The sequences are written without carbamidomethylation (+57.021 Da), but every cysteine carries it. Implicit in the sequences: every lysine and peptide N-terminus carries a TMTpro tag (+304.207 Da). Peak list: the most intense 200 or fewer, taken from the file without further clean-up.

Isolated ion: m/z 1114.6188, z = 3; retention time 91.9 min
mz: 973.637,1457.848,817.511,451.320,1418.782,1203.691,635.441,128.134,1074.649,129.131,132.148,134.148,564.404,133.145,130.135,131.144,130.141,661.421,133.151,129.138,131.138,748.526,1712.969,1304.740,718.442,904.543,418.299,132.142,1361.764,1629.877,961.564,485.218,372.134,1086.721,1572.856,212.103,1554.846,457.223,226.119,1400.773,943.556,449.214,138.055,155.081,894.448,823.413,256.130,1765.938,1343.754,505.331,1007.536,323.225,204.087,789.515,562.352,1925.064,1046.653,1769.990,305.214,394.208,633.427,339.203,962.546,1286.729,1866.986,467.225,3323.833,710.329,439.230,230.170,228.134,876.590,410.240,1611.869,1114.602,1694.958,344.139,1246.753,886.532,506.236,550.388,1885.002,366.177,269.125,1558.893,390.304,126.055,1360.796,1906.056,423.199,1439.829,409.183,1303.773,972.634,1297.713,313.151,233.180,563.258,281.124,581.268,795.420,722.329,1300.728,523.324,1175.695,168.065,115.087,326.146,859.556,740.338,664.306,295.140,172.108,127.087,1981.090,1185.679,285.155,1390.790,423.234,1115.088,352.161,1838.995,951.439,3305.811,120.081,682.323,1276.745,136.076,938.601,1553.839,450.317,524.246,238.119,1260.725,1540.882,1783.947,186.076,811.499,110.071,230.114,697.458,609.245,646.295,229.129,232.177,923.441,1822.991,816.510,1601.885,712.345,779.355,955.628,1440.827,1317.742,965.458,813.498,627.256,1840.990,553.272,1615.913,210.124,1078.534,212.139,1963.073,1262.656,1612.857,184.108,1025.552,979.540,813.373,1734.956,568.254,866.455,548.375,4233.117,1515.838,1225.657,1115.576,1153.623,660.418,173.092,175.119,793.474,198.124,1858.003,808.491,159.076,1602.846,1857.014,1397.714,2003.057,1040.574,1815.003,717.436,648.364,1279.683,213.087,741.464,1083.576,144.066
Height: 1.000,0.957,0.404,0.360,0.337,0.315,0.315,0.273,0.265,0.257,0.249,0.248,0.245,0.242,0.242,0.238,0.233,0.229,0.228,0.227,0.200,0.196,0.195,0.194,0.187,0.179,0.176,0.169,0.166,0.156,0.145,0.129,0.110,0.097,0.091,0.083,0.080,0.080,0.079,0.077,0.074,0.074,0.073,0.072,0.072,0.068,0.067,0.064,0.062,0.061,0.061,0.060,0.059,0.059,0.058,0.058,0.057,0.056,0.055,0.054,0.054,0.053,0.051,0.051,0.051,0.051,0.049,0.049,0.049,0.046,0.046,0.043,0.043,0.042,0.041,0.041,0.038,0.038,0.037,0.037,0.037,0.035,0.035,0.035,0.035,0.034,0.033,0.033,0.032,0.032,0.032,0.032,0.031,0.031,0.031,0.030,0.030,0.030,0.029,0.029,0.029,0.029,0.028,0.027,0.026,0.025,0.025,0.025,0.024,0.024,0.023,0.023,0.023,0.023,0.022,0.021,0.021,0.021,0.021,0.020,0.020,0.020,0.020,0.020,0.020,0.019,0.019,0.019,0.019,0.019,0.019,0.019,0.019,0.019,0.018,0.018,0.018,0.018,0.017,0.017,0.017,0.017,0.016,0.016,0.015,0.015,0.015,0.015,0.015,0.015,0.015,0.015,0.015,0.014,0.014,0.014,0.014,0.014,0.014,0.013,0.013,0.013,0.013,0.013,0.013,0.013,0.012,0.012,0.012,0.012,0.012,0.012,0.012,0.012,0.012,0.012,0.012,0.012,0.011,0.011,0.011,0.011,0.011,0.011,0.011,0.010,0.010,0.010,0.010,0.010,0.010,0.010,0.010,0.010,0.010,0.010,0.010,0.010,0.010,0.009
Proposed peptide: ISGVGVSGLETGGPGGPGTPGGCLPQLALK [0.99]
Elemental formula: C134[13C]14H247N35[15N]4O45S | Theoretical neutral mass: 3340.8310 Da | Error: +1.1 ppm | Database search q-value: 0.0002 | Neutral mass: 3340.835 Da
What each peak is: internal GP-CO 127.087, reporter ion 128.134, reporter ion 129.131, reporter ion 129.138, reporter ion 130.135, reporter ion 130.141, reporter ion 131.138, reporter ion 131.144, reporter ion 132.142, reporter ion 132.148, reporter ion 133.145, reporter ion 133.151, reporter ion 134.148, internal GP 155.081, internal TG 159.076, internal PQ-CO 198.124, internal GGP 212.103, internal PQ 226.119, internal PGT-H2O 238.119, internal PGT 256.130, internal GGPG 269.125, tag ion 305.214, internal TGGP 313.151, internal LPQ 339.203, internal PGGPG 366.177, internal PGGC 372.134, a1+ 390.304, internal PQLA 410.240, b1+ 418.299, y1+ 451.320, internal PGGPGT 467.225, internal PGGCL 485.218, b2+ 505.331, internal PQLAL 523.324, b3+ 562.352, y2+ 564.404, a4+ 633.427, y3+ 635.441, b4+ 661.421, b5+ 718.442, y4+ 748.526, a6+ 789.515, b6+ 817.511, y5-NH3+ 859.556, y5+ 876.590, b7-H2O+ 886.532, b7+ 904.543, b8-H2O+ 943.556, b8+ 961.564, y6+ 973.637, a9+ 1046.653, b9+ 1074.649, y7+ 1086.721, a10+ 1175.695, b10-H2O+ 1185.679, b10+ 1203.691, y8+ 1246.753, a11+ 1276.745, b11-H2O+ 1286.729, y9+ 1303.773, b11+ 1304.740, b12-H2O+ 1343.754, y10+ 1360.796, b12+ 1361.764, a13+ 1390.790, b13-H2O+ 1400.773, b13+ 1418.782, y11+ 1457.848, b14+ 1515.838, y12-H2O+ 1540.882, b15-H2O+ 1554.846, y12+ 1558.893, b15+ 1572.856, a16+ 1601.885, b16-H2O+ 1611.869, y13+ 1615.913, b16+ 1629.877, y14-H2O+ 1694.958, y14+ 1712.969, b18-H2O+ 1765.938, y15+ 1769.990, b18+ 1783.947, a19+ 1857.014, a19+ iso1 1858.003, b19-H2O+ 1866.986, b19+ 1885.002, y17-H2O+ 1906.056, y18-H2O+ 1963.073, y18+ 1981.090

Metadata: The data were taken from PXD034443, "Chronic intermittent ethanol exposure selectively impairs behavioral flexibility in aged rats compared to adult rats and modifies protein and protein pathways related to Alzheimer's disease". Organism: Rattus norvegicus. Experimental condition: material: hippocampus; time: aged (70 weeks old at start); tmt mix: ethanol gavage and water gavage rats; fraction: 12. The proteins had been digested by trypsin. Spectra from Q Exactive HF.